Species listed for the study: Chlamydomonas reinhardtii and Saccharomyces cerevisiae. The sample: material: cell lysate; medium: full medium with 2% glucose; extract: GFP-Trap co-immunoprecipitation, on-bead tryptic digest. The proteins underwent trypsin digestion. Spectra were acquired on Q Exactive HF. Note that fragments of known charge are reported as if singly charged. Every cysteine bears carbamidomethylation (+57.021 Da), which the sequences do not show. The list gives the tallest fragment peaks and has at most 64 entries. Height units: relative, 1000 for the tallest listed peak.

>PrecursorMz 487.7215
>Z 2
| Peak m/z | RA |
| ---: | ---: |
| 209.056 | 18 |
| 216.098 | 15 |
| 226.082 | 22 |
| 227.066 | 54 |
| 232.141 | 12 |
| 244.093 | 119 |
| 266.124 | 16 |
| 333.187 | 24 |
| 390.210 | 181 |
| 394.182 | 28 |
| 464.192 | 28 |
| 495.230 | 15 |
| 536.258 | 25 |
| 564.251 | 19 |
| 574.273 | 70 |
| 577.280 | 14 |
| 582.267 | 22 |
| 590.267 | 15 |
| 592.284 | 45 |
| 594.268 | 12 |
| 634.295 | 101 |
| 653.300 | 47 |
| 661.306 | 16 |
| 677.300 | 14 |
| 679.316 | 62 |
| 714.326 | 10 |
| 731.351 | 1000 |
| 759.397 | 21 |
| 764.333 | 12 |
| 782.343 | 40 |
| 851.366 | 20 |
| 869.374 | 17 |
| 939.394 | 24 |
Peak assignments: y3 +CER at 464.192, y4 +L at 577.280, y5 +G at 634.295, y6 +P at 731.351, b2 +DQ at 244.093, y6-NH3 at 714.326, b2-H2O at 226.082, b2-NH3 at 227.066, a2 at 216.098
Putative peptide: DQPGLCER - 0.99
PTMs: only the fixed ones
Theoretical neutral mass: 973.4287 Da
Intensity explained: 64%
Backbone bonds with an ion: 4 of 7
Protein: Lysine--tRNA ligase, cytoplasmic (KRS1, P15180)
Organism: Saccharomyces cerevisiae